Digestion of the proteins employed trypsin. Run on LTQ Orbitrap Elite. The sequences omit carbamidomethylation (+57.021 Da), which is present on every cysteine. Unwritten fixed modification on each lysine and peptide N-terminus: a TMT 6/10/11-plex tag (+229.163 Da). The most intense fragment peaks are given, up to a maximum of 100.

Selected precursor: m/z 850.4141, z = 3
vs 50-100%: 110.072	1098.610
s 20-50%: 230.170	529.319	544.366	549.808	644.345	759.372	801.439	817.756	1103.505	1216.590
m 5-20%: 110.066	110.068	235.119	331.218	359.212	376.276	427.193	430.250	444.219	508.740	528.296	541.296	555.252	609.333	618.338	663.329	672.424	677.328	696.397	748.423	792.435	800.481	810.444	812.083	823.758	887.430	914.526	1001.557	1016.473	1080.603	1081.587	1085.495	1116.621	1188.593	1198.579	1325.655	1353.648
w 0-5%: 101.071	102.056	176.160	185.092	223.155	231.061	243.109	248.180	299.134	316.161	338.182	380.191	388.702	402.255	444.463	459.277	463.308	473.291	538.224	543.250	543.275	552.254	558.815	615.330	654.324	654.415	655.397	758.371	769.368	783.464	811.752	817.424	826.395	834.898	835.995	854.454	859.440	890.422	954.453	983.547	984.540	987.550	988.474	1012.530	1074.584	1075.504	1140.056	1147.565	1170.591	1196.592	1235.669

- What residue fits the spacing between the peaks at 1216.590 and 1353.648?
  Taking the difference yields 137.058, in agreement with histidine (H), residue mass 137.059.

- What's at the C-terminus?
  The residue is lysine (K).

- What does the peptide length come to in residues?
  The peptide has 18 residues.

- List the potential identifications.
  EAVDDQESLHPSNQQVS(ph)K
Conf.: high, 99%

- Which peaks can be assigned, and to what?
  immonium H at 110.07, y8-H3PO4+ at 1098.61, b8+ at 1103.51, whole tag at 230.17, b9+ at 1216.59, b5+ at 759.37, y3-H3PO4+ at 544.37, b4+ at 644.35, precursor-H3PO4+++ at 817.76, b3+ at 529.32, y8-H3PO4++ at 549.81, b8-H2O+ at 1085.50, b7+ at 1016.47, y1+ at 376.28, b6+ at 887.43, b9-H2O+ at 1198.58, y4-H3PO4+ at 672.42, b10++ at 677.33, y7-H3PO4+ at 1001.56, a9+ at 1188.59, b2+ at 430.25, b10+ at 1353.65, b1+ at 359.21, int. HP at 235.12, y9-H3PO4++ at 618.34, y5-H3PO4+ at 800.48, y6-H3PO4+ at 914.53, int. PSNQ at 427.19, a1+ at 331.22, int. PSNQQ at 555.25, a10+ at 1325.66, immonium E at 102.06, a8+ at 1075.50, a7+ at 988.47, int. PSN at 299.13, y8+ at 1196.59, immonium Q at 101.07, y9-H3PO4+ at 1235.67, b13++ at 826.40, b14++ at 890.42, b15++ at 954.45, int. PS at 185.09, y2-H3PO4++ at 223.16, int. SLH at 338.18, int. PSNQQV at 654.32, int. DD at 231.06, a6+ at 859.44, int. NQ at 243.11, b12++ at 769.37, y2+ at 543.28, a2+ at 402.26